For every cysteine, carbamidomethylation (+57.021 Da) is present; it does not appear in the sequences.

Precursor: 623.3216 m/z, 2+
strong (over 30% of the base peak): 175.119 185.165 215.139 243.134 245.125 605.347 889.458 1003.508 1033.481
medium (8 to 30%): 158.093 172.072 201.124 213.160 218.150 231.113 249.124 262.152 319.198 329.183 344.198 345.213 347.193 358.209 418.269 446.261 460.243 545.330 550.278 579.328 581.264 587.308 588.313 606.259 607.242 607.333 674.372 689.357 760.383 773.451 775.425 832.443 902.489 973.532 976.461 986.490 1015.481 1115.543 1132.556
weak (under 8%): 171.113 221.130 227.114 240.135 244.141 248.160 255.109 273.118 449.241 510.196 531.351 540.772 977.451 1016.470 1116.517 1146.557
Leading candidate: IQ(deam)NGGTEVVEAK (confident, 99%)
Modified residues: deamidation on Q2
Formula: C52H88N14O21
Monoisotopic mass: 1244.6248 Da
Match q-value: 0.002
Residues whose order the peaks leave open: A11-K12
Assigned peaks: {"y2 +AK": 218.15, "y3 +E": 347.19, "y4 +V": 446.26, "y5 +V": 545.33, "y6 +E": 674.37, "y7 +T": 775.43, "y8 +G": 832.44, "y9 +G": 889.46, "y10 +N": 1003.51, "y11 +Q(deam)": 1132.56, "b2 +IQ(deam)": 243.13, "y2-NH3": 201.12, "a2": 215.14, "a3": 329.18}

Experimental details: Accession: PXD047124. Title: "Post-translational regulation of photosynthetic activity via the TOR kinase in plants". Taxonomy: Nicotiana benthamiana. Experimental condition: material: leaf; treatment: vehicle (DMSO). For digestion, trypsin was used. The instrument was Q Exactive, and the fragmentation method was HCD.